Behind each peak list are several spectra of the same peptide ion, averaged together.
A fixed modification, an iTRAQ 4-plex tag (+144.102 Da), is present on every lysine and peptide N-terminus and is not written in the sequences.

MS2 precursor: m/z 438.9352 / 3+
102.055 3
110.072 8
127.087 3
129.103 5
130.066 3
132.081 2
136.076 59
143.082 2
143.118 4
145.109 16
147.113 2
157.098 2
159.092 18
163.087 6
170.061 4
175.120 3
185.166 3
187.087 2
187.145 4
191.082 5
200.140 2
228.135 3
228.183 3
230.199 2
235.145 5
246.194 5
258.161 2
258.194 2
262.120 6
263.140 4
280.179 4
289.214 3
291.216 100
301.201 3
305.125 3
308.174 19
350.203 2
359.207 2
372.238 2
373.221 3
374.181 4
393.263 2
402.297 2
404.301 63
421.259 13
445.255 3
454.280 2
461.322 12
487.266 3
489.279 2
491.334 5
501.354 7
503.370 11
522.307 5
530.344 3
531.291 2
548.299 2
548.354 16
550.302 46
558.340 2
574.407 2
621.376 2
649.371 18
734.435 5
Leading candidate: YIEVYVIK
Probability correct: 0.99
Lower-ranked matches: none in contention
PTMs: only the fixed ones
Calculated mass: 1313.7839 Da
Matched intensity: 66%
Bonds covered: 7 of 7
Stretches of unproven order: none
Peak annotations: Imm-E (102.055); Imm-Y (136.076); tag ion (145.109); internal-VY-CO (235.145); internal-VY (263.140); a1 (280.179); y1 (291.216); b1 (308.174); a2 (393.263); y2 (404.301); b2 (421.259); y3 (503.370); a3 (522.307); b3 (550.302); a4 (621.376); b4 (649.371)

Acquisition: Sample from Plasmodium falciparum. Tandem mass spectra were obtained by HCD.